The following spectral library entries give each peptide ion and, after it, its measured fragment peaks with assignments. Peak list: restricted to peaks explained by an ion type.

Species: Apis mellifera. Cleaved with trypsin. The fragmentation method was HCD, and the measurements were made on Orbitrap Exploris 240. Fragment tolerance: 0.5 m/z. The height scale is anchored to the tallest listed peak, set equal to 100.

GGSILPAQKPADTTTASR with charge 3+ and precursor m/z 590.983
[175.24,28.8][y1] [262.15,18.1][y2]
[297.23,59.2][b4-18] [315.29,21.7][b4]
[400.35,16.5][a5] [636.39,16.8][y6]
[672.40,11.3][y13^2] [919.58,100.0][y9]
[920.54,49.8][y9+i] [1047.61,11.9][y10]
Confidence in the match: near certain

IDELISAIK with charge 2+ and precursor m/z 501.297
[129.20,63.5][y1-18] [147.14,76.7][y1]
[201.24,100.0][a2] [211.17,23.6][b2-18]
[229.24,94.9][b2] [242.31,20.1][y2-18]
[260.28,41.9][y2] [331.32,33.4][y3]
[340.23,25.9][b3-18] [358.23,91.7][b3]
[359.26,18.5][b3+i] [401.29,23.0][y4-17]
[418.33,79.5][y4] [419.26,19.8][y4+i]
[471.33,30.1][b4] [531.37,47.7][y5]
[643.41,27.5][a6] [644.47,37.0][y6]
[756.50,21.9][y7-17] [773.59,43.0][y7]
[888.59,60.5][y8] [889.61,33.7][y8+i]
Confidence in the match: near certain

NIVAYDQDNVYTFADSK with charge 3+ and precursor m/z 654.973
[147.14,14.8][y1] [175.24,6.5][y3^2]
[200.22,100.0][a2] [216.19,8.0][y2-18]
[228.19,40.9][b2] [234.26,32.6][y2]
[310.24,6.5][b3-17] [327.29,23.1][b3]
[349.22,15.9][y3] [398.36,10.9][b4]
[420.30,16.2][y4] [567.35,20.3][y5]
[668.41,24.2][y6] [669.44,8.0][y6+i]
[831.51,31.2][y7] [832.46,17.9][y7+i]
Confidence in the match: near certain